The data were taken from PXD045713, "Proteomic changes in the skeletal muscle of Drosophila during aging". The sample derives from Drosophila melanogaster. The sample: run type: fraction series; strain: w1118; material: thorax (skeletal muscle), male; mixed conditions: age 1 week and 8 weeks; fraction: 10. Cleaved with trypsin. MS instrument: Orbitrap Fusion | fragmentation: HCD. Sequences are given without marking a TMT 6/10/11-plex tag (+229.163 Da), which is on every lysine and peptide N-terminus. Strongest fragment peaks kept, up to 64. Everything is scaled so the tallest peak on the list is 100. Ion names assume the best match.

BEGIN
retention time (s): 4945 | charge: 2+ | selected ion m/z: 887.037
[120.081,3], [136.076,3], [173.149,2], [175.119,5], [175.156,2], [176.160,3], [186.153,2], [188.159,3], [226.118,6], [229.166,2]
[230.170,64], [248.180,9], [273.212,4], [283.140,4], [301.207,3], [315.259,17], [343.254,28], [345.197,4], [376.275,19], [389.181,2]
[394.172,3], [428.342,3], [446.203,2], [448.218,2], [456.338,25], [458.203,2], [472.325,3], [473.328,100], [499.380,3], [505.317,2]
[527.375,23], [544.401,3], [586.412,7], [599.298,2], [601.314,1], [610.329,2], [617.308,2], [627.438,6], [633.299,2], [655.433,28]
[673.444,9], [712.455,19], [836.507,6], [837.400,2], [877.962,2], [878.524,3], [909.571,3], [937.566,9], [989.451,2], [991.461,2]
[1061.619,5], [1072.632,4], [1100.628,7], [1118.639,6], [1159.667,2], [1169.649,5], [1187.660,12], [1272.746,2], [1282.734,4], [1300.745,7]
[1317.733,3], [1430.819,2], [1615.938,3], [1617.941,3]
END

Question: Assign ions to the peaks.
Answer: 473.328 y2, 230.170 intact tag, 343.254 b1, 655.433 b4, 456.338 b2, 527.375 b3, 712.455 b5, 376.275 y1, 315.259 a1, 1187.660 b9, 937.566 b7, 673.444 y4, 1100.628 b8, 586.412 y3, 1300.745 b10, 627.438 a4, 226.118 int(PQ), 1118.639 y8, 836.507 y5, 1061.619 y7, 1169.649 b9-H2O, 1072.632 a8, 1282.734 b10-H2O, 283.140 int(QGP), 136.076 immonium Y, 878.524 precursor-NH3²⁺, 909.571 a7, 428.342 a2, 499.380 a3, 1317.733 y10, 1272.746 a10, 1430.819 y11, 1159.667 a9, 446.203 int(GPQY), 389.181 int(PQY)

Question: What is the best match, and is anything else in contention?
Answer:
1) ILAQGPQYSIPK - confident

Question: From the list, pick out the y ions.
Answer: y1, y2, y3, y4, y5, y7, y8, y10 and y11.